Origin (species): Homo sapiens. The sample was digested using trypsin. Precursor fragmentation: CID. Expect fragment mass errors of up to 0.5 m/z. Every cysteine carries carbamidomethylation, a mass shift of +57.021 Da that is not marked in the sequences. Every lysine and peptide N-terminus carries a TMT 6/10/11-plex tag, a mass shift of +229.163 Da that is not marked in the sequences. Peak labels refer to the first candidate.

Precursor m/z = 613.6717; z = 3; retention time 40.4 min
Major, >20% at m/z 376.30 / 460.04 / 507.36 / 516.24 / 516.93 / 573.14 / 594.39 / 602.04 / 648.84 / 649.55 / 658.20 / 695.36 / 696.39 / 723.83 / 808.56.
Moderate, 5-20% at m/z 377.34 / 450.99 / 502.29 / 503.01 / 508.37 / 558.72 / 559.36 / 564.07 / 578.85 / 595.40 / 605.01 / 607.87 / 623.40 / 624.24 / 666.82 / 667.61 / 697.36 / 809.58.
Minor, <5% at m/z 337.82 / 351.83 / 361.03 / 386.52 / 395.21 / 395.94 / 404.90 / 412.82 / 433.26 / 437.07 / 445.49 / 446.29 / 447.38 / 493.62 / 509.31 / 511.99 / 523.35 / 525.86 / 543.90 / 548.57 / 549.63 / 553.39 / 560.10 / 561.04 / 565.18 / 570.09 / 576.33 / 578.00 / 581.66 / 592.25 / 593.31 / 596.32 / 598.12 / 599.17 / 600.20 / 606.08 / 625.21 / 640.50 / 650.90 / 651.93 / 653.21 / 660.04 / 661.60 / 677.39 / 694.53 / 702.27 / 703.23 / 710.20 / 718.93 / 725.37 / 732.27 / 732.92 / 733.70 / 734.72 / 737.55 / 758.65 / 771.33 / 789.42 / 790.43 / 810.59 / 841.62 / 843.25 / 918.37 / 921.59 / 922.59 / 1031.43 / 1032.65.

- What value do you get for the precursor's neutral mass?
  1837.993 Da. Working: subtract the proton mass 1.00728 from the m/z, then multiply by 3.

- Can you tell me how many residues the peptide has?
  12 residues long.

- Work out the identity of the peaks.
  y1+ +K (376.30), y2+ +M (507.36), y3+ +S (594.39), y4+ +T (695.36), y5+ +I (808.56), y6+ +I (921.59), b5++ (395.21), b6++ +E (460.04), b7++ +I (516.24), b8++ +I (573.14), b9++ +T (623.40), y3-H2O+ (576.33), y4-H2O+ (677.39), b6-H2O++ (450.99), prec-H2O+++ (607.87), y1+ isotope (377.34), y3+ isotope (595.40), y4+ isotope (696.39), y5+ isotope (809.58), y6+ isotope (922.59)

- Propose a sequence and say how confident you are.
  MFGHSEIITSMK 0.90

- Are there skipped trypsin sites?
  Missed sites: 0.

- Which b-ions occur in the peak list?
  b5, b6, b7, b8 and b9.